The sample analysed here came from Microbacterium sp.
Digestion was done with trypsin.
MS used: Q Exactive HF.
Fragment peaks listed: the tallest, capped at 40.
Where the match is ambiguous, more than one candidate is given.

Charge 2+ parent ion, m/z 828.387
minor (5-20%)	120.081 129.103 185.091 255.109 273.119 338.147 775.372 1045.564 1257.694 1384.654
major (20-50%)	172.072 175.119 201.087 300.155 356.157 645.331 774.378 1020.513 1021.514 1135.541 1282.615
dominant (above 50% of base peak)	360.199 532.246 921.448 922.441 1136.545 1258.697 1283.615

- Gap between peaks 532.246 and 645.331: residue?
  With a residue mass of 113.084, leucine or isoleucine (L/I) matches the gap of 113.085.

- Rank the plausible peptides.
  GNTTFDVFELGDQGR (99%)

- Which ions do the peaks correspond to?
  175.119 -> y(1)+, 360.199 -> y(3)+, 532.246 -> y(5)+, 645.331 -> y(6)+, 774.378 -> y(7)+, 921.448 -> y(8)+, 1020.513 -> y(9)+, 1135.541 -> y(10)+, 1282.615 -> y(11)+, 172.072 -> b(2)+, 273.119 -> b(3)+, 255.109 -> b(3)-H2O+, 356.157 -> b(4)-H2O+, 300.155 -> internal ELG, 120.081 -> imm(F)

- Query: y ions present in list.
  y1, y3, y5, y6, y7, y8, y9, y10 and y11.